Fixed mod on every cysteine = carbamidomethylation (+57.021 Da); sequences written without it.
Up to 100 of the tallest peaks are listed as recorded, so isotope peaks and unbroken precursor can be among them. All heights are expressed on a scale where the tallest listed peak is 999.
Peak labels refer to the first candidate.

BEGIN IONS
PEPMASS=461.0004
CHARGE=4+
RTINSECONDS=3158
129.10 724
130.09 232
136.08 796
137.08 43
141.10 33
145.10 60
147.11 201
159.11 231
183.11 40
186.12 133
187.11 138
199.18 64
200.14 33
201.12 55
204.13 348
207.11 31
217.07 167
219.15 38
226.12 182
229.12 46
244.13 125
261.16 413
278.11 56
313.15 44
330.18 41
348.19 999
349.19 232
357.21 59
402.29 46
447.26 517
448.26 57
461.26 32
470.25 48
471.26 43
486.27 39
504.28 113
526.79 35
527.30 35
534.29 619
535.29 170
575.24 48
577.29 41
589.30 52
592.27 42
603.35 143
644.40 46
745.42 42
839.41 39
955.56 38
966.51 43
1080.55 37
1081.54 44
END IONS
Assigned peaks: y1 (147.11); y2 (204.13); y3 (261.16); y4 (348.19); y5 (447.26); y6 (534.29); b2 (229.12); b3 (357.21); b4 (504.28); b5 (603.35); y1-18 (129.10); y1-17 (130.09); y2-18 (186.12); y2-17 (187.11); y3-17 (244.13); y4-18 (330.18); b4-18 (486.27); b10-17^2 (589.30); a2 (201.12); int. YN (278.11); Y immonium (136.08); Y immonium 13C (137.08); y4 13C (349.19); y5 13C (448.26); y6 13C (535.29)
Likeliest peptide: IDKFVKDAYNLSVSGGK
ID confidence: confident, 99%
Other candidates: none
PTMs: none
Formula: C83H133N21O26
Theoretical neutral mass: 1839.9731 Da
Mass error: -0.3 ppm
Source protein: Transporter substrate-binding domain-containing protein (IGS65_004050, A0AAX1K4K2)
Protein positions: 255-271

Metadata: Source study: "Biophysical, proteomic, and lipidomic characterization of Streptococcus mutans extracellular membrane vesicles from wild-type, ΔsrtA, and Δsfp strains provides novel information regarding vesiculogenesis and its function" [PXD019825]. The sample is from Streptococcus mutans serotype C. Protein digestion was performed with trypsin. Data were collected on Q Exactive HF.